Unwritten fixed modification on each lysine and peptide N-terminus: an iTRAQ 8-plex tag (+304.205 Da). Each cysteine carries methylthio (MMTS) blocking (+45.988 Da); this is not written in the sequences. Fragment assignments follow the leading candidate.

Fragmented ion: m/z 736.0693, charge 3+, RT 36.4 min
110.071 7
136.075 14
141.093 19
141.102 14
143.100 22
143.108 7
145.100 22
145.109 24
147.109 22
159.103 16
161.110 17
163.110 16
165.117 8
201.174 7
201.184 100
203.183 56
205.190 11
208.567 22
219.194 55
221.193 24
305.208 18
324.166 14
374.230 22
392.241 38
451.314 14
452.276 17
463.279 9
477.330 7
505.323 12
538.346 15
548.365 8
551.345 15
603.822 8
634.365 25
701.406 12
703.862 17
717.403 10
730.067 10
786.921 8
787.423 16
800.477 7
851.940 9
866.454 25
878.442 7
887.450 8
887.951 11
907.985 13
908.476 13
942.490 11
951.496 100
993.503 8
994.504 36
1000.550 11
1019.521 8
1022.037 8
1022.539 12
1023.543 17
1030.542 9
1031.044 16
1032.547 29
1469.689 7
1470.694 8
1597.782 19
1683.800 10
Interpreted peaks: immonium Y (136.075); cleaved tag (305.208); b1 (392.241); y1 (451.314); a2 (477.330); b2 (505.323); y2 (538.346); b8^2+ (603.822); b3 (634.365); y3 (701.406); b10^2+ (703.862); b4-18 (717.403); p-18^3+ (730.067); y11^2+ (786.921); y4 (800.477); b5 (866.454); b13^2+ (878.442); y13^2+ (907.985); y6 (1000.550)
Hits:
1) SLETMPSRAEVYSK: 99%
Molecular formula: C82[13C]14H160N24[15N]2O30S
Theoretical neutral mass: 2205.1925 Da
Precursor error: -2.9 ppm
Share of listed intensity explained: 23%
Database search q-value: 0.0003
Measured neutral mass: 2205.186 Da
Residues whose order the peaks leave open: T4-M5, P6-R8, A9-E10

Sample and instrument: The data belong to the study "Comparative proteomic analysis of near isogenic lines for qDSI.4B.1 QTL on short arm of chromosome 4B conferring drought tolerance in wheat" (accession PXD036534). The sample under study is from Triticum aestivum. Experimental condition: strain: near-isogenic line pair qDSI.4B.1-8; material: flag leaf; time: 7 days after anthesis; fraction: 8. Proteins were digested with trypsin. Note that the instrument was Q Exactive HF.